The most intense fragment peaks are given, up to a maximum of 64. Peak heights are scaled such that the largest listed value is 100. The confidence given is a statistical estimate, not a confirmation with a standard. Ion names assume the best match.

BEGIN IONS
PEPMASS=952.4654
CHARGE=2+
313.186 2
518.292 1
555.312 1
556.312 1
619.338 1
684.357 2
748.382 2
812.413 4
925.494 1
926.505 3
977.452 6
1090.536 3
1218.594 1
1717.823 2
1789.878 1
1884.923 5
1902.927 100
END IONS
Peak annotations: nothing assigned
Sequence: unknown

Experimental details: The sample derives from Mus musculus. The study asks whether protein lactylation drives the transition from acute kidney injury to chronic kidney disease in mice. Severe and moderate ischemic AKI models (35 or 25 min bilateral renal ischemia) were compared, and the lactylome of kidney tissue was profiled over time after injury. Sample details: material: kidney. The peptides result from digestion with trypsin. The mass spectrometer used for acquisition was timsTOF Pro. Charge deconvolution was applied to those fragments whose charge was readable.